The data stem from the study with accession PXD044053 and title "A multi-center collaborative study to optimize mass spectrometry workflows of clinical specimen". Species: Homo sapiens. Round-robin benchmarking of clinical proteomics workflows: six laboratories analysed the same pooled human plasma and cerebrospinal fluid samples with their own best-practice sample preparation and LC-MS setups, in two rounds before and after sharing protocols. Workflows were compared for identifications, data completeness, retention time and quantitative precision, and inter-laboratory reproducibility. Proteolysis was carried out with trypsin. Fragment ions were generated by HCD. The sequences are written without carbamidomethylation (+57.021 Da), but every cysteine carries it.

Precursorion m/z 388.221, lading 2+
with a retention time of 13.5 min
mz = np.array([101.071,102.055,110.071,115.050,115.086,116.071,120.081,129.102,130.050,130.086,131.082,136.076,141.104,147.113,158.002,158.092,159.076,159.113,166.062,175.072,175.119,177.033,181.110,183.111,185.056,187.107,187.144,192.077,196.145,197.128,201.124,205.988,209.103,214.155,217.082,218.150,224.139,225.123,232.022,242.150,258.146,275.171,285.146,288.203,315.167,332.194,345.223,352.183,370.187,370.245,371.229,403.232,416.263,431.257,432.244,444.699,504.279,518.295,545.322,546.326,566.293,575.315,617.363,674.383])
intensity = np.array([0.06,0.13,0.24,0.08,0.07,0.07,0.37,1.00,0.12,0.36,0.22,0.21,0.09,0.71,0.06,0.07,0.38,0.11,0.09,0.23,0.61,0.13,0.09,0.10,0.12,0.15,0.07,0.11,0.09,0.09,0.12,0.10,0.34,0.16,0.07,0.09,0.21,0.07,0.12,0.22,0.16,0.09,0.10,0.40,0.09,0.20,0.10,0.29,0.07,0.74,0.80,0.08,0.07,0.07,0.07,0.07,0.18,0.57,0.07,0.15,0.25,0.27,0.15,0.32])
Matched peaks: imm. Q at 101.071; y1-H2O at 129.102; y1-NH3 at 130.086; a2 at 131.082; y1 at 147.113; b2 at 159.076; b3 at 258.146; y2 at 275.171; y3-NH3 at 315.167; y3 at 332.194; y4 at 431.257; y5 at 518.295; y6 at 617.363; y7 at 674.383
Best match: TGVSVGQK
Confidence: 0.99
Theoretical neutral mass: 774.4236 Da | Bonds covered: 7 of 7 | From protein: Opioid-binding protein/cell adhesion molecule (OPCML, Q14982) | Organism: Homo sapiens | Observed mass: 774.427 Da | Specificity: one end was not made by the enzyme | Residues whose order the peaks leave open: none